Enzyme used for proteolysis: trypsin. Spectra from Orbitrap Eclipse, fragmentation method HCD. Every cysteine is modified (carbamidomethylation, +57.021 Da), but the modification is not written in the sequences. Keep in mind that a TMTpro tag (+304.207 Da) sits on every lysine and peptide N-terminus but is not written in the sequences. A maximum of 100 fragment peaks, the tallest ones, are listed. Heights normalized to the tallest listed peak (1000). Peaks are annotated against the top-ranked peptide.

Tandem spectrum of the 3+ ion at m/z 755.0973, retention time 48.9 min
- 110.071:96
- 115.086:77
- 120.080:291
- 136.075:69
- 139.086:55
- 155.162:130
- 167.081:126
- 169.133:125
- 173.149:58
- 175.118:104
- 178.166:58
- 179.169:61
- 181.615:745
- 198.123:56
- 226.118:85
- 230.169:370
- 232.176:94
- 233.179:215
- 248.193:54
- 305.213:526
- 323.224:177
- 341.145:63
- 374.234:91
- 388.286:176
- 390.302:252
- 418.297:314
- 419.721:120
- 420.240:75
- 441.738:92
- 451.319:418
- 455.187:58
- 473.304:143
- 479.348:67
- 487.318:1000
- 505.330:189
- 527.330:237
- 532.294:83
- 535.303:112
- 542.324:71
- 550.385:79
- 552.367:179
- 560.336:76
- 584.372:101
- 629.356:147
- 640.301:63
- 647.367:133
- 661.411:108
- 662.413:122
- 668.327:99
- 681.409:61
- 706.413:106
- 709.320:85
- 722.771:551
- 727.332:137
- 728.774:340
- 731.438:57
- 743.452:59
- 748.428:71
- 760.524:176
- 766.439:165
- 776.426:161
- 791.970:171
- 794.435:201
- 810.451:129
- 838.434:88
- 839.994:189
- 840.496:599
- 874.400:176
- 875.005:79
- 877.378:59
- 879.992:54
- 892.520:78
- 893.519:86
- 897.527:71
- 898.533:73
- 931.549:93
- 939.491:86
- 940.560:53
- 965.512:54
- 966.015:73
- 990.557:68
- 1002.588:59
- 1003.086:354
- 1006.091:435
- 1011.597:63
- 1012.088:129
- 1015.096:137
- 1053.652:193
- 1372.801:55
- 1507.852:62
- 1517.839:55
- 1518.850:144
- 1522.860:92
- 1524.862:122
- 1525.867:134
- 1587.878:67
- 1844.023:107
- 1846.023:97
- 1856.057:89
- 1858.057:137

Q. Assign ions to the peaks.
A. 451.319 -> y(1) +K | 552.367 -> y(2) +T | 681.409 -> y(3) +E | 810.451 -> y(4) +E | 939.491 -> y(5) +E | 839.994 -> y(9)(2+) | 560.336 -> y(9)(3+) | 418.297 -> b(1) +I | 487.318 -> b(2)-H3PO4 | 584.372 -> b(3)-H3PO4 | 390.302 -> a(1) | 305.213 -> cleaved tag

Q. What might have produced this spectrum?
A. IS[Phospho]PPIKEEETK
Conf.: secure, 99%
Other candidates: -